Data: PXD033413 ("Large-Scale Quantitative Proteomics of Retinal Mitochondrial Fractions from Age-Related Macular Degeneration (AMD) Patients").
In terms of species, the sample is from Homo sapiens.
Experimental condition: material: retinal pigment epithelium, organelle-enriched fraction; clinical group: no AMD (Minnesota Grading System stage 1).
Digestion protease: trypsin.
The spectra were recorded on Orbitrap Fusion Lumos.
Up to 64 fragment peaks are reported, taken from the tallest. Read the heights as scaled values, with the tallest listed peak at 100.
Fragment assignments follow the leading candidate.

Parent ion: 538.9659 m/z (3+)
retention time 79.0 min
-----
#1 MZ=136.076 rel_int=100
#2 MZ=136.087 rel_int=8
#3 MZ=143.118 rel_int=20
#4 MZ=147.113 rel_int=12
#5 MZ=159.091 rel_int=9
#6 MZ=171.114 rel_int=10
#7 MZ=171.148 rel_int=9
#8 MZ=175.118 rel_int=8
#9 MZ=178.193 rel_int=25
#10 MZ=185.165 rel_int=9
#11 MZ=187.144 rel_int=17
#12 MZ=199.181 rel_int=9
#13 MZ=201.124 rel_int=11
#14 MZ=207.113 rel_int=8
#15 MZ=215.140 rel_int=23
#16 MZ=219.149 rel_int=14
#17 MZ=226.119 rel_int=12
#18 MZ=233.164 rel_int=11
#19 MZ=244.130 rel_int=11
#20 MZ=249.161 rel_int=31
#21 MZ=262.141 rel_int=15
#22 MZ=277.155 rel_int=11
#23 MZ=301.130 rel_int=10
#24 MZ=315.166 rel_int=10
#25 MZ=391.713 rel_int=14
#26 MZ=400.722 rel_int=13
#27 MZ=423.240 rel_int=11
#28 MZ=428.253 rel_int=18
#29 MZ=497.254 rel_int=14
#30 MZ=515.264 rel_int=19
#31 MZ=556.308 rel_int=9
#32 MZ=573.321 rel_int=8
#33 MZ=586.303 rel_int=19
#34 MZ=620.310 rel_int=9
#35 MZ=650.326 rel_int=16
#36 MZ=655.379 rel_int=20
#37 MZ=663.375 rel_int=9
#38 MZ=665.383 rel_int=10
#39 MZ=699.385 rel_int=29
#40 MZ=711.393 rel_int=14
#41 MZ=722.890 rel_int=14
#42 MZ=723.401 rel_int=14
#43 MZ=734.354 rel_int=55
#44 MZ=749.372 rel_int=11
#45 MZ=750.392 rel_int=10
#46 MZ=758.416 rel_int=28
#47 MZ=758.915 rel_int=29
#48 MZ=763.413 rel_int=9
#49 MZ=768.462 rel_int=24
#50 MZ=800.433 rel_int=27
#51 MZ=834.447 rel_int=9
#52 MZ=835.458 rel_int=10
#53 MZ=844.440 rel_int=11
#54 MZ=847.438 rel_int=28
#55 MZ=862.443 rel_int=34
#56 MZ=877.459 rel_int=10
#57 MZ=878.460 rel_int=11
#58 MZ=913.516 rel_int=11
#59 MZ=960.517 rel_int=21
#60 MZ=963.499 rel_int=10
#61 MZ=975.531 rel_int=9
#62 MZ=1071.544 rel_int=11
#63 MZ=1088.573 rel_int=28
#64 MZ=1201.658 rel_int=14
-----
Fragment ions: 147.113 (y1 +K), 262.141 (y2 +D), 620.310 (y5 +NML), 734.354 (y6 +N), 847.438 (y7 +I), 960.517 (y8 +L), 1088.573 (y9 +Q), 1201.658 (y10 +I), 665.383 (y11++ +K), 722.890 (y12++ +D), 758.416 (y13++ +A), 171.114 (b2 +VA), 655.379 (b6), 768.462 (b7 +L), 244.130 (y2-H2O), 1071.544 (y9-NH3), 143.118 (a2), 315.166 (int. ADK), 428.253 (int. ADKI), 758.915 (y13++ M+1)
ID: VADKIQLINNMLDK - secure, 99%
Modified residues: none | Theoretical neutral mass: 1613.8811 Da | Matched intensity: 36% | Cleavages seen: 11 of 13 | Observed mass: 1613.876 Da | Order not shown by the fragments: N10-L12